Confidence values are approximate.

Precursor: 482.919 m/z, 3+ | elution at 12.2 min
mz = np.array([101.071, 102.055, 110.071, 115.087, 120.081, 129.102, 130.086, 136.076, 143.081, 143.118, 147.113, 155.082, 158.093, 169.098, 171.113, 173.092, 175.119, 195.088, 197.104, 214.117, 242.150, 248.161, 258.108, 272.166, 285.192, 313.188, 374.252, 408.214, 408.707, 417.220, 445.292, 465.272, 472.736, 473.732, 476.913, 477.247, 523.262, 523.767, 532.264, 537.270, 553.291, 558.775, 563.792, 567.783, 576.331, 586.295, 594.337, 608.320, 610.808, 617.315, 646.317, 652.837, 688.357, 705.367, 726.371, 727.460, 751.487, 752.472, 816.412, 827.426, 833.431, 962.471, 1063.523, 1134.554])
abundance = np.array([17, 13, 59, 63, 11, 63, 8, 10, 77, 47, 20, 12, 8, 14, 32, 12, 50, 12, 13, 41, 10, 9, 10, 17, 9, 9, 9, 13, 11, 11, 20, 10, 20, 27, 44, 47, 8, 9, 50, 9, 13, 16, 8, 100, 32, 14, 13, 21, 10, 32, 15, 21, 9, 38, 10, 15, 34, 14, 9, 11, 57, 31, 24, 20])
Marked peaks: -
Putative IDs: no reliable match

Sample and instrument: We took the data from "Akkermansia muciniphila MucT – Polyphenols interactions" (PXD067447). The sample was prepared from Akkermansia muciniphila ATCC BAA-835. Experimental condition: strain: MucT (ATCC BAA-835); material: cells; medium: basal medium; treatment: vehicle control; time: 12 h. Protein cleavage by trypsin. How were the spectra acquired? On Orbitrap Exploris 480, using HCD.